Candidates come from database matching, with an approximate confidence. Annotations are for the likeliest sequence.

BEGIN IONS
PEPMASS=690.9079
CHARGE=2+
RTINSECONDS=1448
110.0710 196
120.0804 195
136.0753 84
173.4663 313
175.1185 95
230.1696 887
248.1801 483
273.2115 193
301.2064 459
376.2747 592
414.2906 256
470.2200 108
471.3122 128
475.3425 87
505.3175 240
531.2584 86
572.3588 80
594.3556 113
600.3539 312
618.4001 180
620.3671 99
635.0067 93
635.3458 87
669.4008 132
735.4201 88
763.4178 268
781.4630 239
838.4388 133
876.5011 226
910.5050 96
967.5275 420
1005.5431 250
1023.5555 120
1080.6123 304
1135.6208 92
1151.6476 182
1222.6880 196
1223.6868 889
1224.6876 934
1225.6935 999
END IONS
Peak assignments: 376.2747 is y1 +K[TMT6plex], 505.3175 is y2 +E, 618.4001 is y3 +L, 781.4630 is y4 +Y, 910.5050 is y5 +E, 967.5275 is y6 +G, 1080.6123 is y7 +L, 301.2064 is b1 +[TMT6plex]-A, 414.2906 is b2 +L, 471.3122 is b3 +G, 600.3539 is b4 +E, 763.4178 is b5 +Y, 876.5011 is b6 +L, 1005.5431 is b7 +E, 273.2115 is a1, 572.3588 is a4, 735.4201 is a5, 136.0753 is Imm-Y, 230.1696 is intact tag
Match: [TMT6plex]-ALGEYLEK[TMT6plex] - 99%
Mods: a TMT 6/10/11-plex tag on the N-terminus and a TMT 6/10/11-plex tag on K8; Mass error: -3.9 ppm; Bond coverage: 7 of 7; From protein: Dynein heavy chain, cytoplasmic (CTHT_0038920, G0S3U5); Position in protein: 1704-1711; Neutral mass: 1379.801 Da

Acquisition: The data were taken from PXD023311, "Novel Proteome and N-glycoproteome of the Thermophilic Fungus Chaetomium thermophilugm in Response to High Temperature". The sample analysed here came from Thermochaetoides thermophila. Sample conditions: strain: CGMCC 3.17990; material: mycelium; medium: CCM medium; time: 3 days growth; temperature: 30, 50 and 55 °C mixed in one TMT set; fraction: 18. The digest was prepared with trypsin. Spectra were acquired by HCD fragmentation; the instrument was Q Exactive Plus.